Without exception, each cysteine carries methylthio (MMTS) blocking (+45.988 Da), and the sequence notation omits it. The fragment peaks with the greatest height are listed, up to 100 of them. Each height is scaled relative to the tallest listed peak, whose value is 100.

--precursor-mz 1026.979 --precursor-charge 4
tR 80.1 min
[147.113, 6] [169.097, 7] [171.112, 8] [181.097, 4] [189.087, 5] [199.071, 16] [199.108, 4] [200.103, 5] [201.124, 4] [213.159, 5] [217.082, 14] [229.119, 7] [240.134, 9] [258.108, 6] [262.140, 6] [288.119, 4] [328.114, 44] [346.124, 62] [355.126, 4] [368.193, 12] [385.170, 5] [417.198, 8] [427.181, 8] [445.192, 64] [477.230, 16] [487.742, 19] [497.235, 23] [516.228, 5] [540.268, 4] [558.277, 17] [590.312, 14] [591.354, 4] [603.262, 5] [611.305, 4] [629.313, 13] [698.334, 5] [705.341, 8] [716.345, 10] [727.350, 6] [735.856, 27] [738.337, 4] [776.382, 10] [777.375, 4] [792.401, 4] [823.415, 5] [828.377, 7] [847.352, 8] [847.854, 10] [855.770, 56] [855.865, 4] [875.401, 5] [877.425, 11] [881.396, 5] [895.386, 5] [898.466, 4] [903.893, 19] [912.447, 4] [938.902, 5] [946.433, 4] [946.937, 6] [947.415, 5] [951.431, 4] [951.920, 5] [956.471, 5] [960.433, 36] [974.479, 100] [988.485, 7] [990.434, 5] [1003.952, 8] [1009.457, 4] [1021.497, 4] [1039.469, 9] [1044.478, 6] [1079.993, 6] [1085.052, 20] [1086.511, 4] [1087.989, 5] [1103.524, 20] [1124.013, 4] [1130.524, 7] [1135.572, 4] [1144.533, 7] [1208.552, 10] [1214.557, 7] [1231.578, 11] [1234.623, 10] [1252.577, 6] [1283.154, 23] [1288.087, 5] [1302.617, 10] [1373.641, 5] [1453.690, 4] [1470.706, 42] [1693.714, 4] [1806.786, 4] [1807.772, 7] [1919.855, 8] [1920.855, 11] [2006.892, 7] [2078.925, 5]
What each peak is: 147.11 (y1+), 169.10 (internal PA), 171.11 (internal PT-CO), 181.10 (internal PT-H2O), 189.09 (a2+), 199.07 (b2-H2O+), 199.11 (internal PT), 200.10 (internal AQ), 201.12 (internal LS), 213.16 (internal VI), 217.08 (b2+), 229.12 (internal EV), 240.13 (internal PAA), 258.11 (internal EQ), 262.14 (y2+), 288.12 (internal TAD), 328.11 (b3-H2O+), 346.12 (b3+), 368.19 (internal PAAQ), 385.17 (internal PTAD), 417.20 (a4+), 427.18 (b4-H2O+), 445.19 (b4+), 477.23 (y4+), 487.74 (y9++), 497.24 (internal PAAQE), 540.27 (b5-H2O+), 558.28 (b5+), 590.31 (y5+), 611.31 (b6-H2O+), 629.31 (b6+), 698.33 (b7-H2O+), 705.34 (y6+), 716.35 (b7+), 727.35 (y14-NH3++), 735.86 (y14++), 776.38 (y7+), 792.40 (y15++), 877.43 (y8+), 956.47 (y9-H2O+), 974.48 (y9+), 1039.47 (b19++), 1044.48 (b29+++), 1103.52 (y10+), 1130.52 (y31+++), 1214.56 (y11-NH3+), 1231.58 (y11+), 1302.62 (y12+), 1373.64 (y13+), 1453.69 (b14+), 1470.71 (y14+)
Top candidate: DTEVIASPPTNAEQHDEKDTDDILPAAQEPTADLSQDK
Certainty: 0.99
PTMs: none; Formula: C171H270N46O71; Calculated monoisotopic mass: 4103.8931 Da; Bonds covered: 22 of 37; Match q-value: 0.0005; Organism: Marchantia polymorpha; Observed mass: 4103.887 Da; Residues whose order the peaks leave open: D1-T2, P8-Q14, H15-D19, T20-I23, S35-Q36

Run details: The sample material stems from Marchantia polymorpha. Enzyme used for proteolysis: trypsin. Mass spectrometer Orbitrap Exploris 480, fragmentation HCD.